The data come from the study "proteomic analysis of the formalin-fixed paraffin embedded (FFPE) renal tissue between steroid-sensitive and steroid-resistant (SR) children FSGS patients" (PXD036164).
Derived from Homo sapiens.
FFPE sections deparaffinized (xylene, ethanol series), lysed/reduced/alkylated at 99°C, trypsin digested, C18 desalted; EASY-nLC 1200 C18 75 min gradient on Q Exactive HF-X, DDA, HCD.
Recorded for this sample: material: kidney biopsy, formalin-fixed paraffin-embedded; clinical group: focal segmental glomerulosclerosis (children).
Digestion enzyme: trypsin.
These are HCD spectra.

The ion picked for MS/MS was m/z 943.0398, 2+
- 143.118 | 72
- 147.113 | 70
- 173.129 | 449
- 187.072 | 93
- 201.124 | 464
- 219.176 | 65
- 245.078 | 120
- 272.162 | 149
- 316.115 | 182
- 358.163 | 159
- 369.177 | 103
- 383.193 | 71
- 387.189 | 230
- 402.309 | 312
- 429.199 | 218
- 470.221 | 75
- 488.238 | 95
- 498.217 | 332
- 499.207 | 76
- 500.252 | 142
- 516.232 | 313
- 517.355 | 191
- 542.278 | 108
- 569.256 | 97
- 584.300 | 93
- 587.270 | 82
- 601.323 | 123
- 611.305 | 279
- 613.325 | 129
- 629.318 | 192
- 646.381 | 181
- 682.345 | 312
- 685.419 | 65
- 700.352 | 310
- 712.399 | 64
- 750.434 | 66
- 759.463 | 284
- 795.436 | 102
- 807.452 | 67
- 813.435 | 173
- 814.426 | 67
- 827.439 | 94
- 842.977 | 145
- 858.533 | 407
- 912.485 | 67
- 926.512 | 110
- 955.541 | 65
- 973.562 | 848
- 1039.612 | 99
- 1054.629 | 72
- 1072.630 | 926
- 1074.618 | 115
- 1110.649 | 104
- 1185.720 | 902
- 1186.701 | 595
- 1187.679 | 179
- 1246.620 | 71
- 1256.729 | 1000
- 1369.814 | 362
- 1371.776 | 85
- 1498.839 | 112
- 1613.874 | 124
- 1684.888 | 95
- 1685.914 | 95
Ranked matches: {"SLADELALVDVLEDK(+14.02)LK": 0.80, "SLADELALVDVLEDKLK(+14.02)": 0.05, "something else": 0.15}
These differ only in where the modification sits.
Neutral mass: 1884.065 Da
Interpreted peaks for the leading candidate: 147.113: y(1); 402.309: y(3); 646.381: y(5); 759.463: y(6); 858.533: y(7); 973.562: y(8); 1072.630: y(9); 1185.720: y(10); 685.419: y(12)++; 807.452: y(14)++; 842.977: y(15)++; 201.124: b(2); 272.162: b(3); 387.189: b(4); 516.232: b(5); 629.318: b(6); 700.352: b(7); 813.435: b(8); 955.541: y(8)-H2O; 1054.629: y(9)-H2O; 369.177: b(4)-H2O; 498.217: b(5)-H2O; 611.305: b(6)-H2O; 682.345: b(7)-H2O; 795.436: b(8)-H2O; 173.129: a(2); 488.238: a(5); 601.323: a(6); 187.072: int. AD; 245.078: int. DE; 316.115: int. ADE; 358.163: int. DEL; 429.199: int. LADE